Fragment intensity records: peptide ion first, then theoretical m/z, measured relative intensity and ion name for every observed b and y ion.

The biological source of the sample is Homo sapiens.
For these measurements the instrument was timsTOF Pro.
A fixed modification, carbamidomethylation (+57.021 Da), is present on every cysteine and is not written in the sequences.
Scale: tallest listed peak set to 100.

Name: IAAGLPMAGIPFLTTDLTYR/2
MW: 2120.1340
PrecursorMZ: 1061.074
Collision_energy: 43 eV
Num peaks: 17
313.187 100 b4
426.271 43 b5
523.324 56 b6
552.314 41 y4
654.364 49 b7
667.341 42 y5
725.401 45 b8
768.389 13 y6
782.423 27 b9
869.436 27 y7
895.507 68 b10
982.520 37 y8
1139.628 21 b12
1226.642 34 y10
1339.726 40 y11
1396.747 35 y12
1467.784 50 y13

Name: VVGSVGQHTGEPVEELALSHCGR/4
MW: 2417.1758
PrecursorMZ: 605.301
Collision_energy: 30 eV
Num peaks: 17
365.177 33 y6(2+)
392.171 50 y3
400.695 53 y7(2+)
457.237 30 y8(2+)
526.262 33 b11(2+)
529.230 100 y4
586.280 36 y10(2+)
616.262 32 y5
729.346 34 y6
777.372 41 y14(2+)
800.383 40 y7
827.896 49 y15(2+)
896.426 8 y16(2+)
913.467 38 y8
1042.510 17 y9
1171.552 12 y10
1367.674 15 y12

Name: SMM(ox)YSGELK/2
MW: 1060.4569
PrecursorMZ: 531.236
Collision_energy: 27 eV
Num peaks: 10
260.197 38 y2
366.115 32 b3
389.239 19 y3
446.261 37 y4
533.293 100 y5
616.211 49 b5
673.232 10 b6
696.356 40 y6
802.275 46 b7
843.392 28 y7

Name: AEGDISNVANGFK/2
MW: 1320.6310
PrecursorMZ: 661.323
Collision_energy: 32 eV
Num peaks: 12
373.135 72 b4
465.246 52 y4
486.219 61 b5
536.283 100 y5
635.351 27 y6
749.394 61 y7
786.363 55 b8
836.426 52 y8
949.510 71 y9
1064.537 64 y10
1121.559 72 y11
1175.533 17 b12

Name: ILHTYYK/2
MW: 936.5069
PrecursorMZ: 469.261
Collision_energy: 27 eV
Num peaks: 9
310.176 33 y2
364.234 53 b3
465.282 36 b4
473.239 40 y3
574.287 52 y4
628.345 57 b5
711.346 100 y5
791.409 39 b6
824.430 41 y6

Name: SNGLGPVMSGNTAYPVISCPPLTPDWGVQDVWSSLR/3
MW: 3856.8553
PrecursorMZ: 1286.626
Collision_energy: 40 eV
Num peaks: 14
375.235 49 y3
462.267 78 y4
648.346 24 y5
756.371 39 b8
772.878 50 y13(2+)
823.402 57 y14(2+)
976.997 73 y17(2+)
990.500 58 y8
1157.070 83 y20(2+)
1186.552 65 b13
1255.131 89 y22(2+)
1349.615 48 b14
1422.705 100 y25(2+)
1544.749 32 y13

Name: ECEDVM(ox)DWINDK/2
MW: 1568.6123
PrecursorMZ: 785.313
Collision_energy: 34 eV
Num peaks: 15
262.140 27 y2
290.081 59 b2
376.183 59 y3
419.123 59 b3
489.267 100 y4
534.150 44 b4
633.218 83 b5
675.346 47 y5
780.254 53 b6
790.373 51 y6
895.281 20 b7
937.408 46 y7
1036.477 44 y8
1151.504 51 y9
1194.444 57 b9

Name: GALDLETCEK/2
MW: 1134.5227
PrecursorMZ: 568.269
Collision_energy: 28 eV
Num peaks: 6
242.150 42 b3
357.177 42 b4
537.234 96 y4
599.304 45 b6
779.360 63 y6
894.387 100 y7

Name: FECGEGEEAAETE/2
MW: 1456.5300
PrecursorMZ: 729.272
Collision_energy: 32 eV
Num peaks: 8
378.151 100 y3
449.188 66 y4
520.225 38 y5
623.213 6 b5
938.320 48 b8
1009.357 46 b9
1080.394 68 b10
1209.436 31 b11

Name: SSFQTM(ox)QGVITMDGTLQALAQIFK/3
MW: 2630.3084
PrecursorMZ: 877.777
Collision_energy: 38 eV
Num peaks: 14
450.198 85 b4
535.324 59 y4
551.246 100 b5
606.361 62 y5
698.281 57 b6
719.445 47 y6
768.908 87 y14(2+)
790.482 6 y7
826.340 48 b7
883.361 30 b8
918.541 40 y8
982.430 32 b9
1031.625 40 y9
1499.651 34 b14